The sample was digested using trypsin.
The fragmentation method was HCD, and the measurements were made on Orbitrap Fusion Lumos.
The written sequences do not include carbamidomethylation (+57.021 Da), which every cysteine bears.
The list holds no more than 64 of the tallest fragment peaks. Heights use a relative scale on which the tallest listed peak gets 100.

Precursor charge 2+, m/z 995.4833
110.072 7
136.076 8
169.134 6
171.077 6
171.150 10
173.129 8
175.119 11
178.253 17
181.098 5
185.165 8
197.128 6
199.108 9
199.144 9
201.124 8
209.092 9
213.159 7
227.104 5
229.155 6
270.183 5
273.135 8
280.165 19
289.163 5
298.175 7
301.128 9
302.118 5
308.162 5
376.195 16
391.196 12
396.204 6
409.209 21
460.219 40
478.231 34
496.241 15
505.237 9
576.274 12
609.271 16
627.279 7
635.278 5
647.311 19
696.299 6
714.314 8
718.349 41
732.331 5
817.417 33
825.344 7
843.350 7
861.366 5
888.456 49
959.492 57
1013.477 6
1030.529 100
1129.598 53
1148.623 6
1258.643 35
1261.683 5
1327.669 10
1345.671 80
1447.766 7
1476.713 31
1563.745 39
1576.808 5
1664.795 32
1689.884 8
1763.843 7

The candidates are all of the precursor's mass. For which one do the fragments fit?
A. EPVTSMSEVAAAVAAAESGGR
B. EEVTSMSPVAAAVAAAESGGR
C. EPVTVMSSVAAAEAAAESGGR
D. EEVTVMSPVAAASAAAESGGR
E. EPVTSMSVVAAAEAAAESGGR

Answer A: EPVTSMSEVAAAVAAAESGGR. Matched b and y ions: 20 for A, 13 for B, 11 for C, 7 for D and 15 for E.

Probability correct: 0.99
Assigned peaks:
int PV-28: 169.134
int VT-28: 173.129
y1: 175.119
int PV: 197.128
a2: 199.108
int VT: 201.124
b2-18: 209.092
b2: 227.104
y3: 289.163
a3: 298.175
b3-18: 308.162
y4: 376.195
b4-18: 409.209
b5-18: 496.241
y5: 505.237
y6: 576.274
b6-18: 627.279
y7: 647.311
b7-18: 714.314
y8: 718.349
b7: 732.331
y9: 817.417
b8-18: 843.350
b8: 861.366
y10: 888.456
y11: 959.492
y12: 1030.529
y13: 1129.598
y14: 1258.643
y15-18: 1327.669
y15: 1345.671
y16: 1476.713
y17: 1563.745
y18: 1664.795